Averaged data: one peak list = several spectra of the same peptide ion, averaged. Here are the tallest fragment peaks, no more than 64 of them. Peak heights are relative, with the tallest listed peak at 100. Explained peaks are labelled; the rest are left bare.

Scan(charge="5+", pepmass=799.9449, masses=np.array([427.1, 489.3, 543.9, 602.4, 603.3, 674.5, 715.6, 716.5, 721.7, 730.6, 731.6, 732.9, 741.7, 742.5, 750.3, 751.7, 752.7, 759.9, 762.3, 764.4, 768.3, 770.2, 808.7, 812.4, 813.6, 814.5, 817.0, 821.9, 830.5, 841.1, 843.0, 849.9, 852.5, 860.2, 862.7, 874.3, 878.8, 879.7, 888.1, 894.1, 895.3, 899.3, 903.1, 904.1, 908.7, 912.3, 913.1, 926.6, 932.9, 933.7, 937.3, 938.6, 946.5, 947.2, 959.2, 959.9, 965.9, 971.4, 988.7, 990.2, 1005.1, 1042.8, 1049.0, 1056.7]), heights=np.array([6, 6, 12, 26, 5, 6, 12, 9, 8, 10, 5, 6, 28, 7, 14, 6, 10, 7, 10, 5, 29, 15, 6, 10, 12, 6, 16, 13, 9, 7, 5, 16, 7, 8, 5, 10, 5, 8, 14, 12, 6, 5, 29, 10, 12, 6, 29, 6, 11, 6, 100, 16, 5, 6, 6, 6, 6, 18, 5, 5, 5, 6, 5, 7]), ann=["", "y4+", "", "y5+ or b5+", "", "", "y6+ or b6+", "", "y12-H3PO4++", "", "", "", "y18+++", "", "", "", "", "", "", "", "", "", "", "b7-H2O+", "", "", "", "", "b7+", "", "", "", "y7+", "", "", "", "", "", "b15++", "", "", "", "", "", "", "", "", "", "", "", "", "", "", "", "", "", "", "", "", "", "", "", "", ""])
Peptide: NHHNVLDAQEKDEEDAEHTEDEEDFS(ph)HIISNIR 50%; else NHHNVLDAQEKDEEDAEHT(ph)EDEEDFSHIISNIR 35%
Localization is not certain.

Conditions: Sampled organism(s): Plasmodium falciparum. Fragmentation type: CID. The fragment scans are low resolution (about ±0.5 m/z).